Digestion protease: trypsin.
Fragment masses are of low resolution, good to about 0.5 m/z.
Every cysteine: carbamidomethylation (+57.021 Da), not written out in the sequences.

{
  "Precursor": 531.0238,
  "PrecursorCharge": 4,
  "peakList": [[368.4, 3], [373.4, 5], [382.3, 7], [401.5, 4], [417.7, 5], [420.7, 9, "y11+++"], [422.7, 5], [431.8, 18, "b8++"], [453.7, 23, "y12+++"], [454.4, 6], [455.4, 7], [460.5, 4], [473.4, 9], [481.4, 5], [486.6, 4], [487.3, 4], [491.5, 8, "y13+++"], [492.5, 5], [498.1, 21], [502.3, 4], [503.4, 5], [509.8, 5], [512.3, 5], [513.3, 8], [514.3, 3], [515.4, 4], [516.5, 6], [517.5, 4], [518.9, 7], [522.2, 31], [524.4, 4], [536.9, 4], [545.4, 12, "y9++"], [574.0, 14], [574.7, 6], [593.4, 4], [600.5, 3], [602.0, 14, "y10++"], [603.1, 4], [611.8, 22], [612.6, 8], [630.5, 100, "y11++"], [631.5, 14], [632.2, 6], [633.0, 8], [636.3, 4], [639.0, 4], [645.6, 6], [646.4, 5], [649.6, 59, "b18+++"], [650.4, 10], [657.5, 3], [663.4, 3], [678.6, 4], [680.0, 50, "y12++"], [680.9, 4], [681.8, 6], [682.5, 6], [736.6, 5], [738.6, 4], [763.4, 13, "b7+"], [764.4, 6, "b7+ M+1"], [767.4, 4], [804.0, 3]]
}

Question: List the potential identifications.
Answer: AKFDSTLVGLQDALDDEKR, 0.98

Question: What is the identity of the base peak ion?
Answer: The peak at m/z 630.5 belongs to y11++, i.e. the last 11 residues (GLQDALDDEKR), charge 2+.